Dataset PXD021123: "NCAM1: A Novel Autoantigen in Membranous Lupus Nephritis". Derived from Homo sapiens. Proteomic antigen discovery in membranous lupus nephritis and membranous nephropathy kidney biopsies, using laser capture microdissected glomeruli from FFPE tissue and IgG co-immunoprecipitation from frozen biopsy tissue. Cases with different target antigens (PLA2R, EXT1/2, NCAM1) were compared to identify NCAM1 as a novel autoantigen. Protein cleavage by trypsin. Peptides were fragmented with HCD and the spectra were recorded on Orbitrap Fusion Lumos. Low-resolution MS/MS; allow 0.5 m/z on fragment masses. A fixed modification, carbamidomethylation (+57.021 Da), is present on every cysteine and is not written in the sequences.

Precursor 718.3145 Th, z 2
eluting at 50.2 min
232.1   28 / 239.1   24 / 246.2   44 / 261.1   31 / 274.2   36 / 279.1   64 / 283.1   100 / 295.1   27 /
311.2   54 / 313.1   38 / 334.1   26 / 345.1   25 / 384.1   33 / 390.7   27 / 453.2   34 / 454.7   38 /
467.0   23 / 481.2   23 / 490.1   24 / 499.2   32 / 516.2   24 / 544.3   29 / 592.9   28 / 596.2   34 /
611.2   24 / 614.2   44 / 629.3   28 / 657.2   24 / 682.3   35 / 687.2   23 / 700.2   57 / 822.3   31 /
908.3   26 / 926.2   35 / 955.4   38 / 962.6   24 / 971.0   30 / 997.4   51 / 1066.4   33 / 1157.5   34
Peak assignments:
261.1,y2-H2O
279.1,y2
283.1,a2
311.2,b2
384.1,a3
481.2,b4-H2O
499.2,b4
596.2,b5-H2O
614.2,b5
822.3,y7
908.3,b8-H2O
926.2,b8
997.4,b9
1157.5,b10
Assignment: FYTSDPSQACLF
Match probability: 99%
Chemical formula: C65H90N14O21S
Precursor error: +1.3 ppm
Explained intensity: 43%
Cleavages seen: 6 of 11
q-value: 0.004
Protein match: Exostosin-1 (EXT1, Q16394)
Cleavage: one end was not made by the enzyme
Order not shown by the fragments: F1-Y2, T3-S4, P6-Q8, L11-F12